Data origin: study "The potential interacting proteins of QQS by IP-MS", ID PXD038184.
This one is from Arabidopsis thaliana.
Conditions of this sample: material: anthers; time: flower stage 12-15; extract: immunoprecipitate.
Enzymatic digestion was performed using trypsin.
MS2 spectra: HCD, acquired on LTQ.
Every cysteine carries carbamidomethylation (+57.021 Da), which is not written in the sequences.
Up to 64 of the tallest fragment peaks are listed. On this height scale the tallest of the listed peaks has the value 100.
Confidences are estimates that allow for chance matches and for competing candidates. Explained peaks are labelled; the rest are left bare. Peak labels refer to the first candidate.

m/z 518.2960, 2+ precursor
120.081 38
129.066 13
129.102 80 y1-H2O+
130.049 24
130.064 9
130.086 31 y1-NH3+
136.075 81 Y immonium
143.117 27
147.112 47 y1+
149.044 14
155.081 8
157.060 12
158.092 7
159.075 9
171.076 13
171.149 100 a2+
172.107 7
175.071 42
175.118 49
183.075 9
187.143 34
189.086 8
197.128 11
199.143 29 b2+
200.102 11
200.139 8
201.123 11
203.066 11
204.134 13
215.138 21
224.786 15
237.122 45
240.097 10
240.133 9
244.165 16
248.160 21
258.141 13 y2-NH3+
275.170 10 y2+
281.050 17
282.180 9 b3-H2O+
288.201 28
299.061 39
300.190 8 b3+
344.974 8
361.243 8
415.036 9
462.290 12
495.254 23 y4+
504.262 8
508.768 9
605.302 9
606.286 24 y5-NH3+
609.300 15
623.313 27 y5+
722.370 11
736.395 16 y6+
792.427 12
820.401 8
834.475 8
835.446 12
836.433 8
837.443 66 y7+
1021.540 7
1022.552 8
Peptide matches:
#1 VVTIQGYQK	near certain
Modifications: none; Calculated mass: 1034.5760 Da; Share of listed intensity explained: 43%; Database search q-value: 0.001; Order not fixed by the main ion series: G6-Y7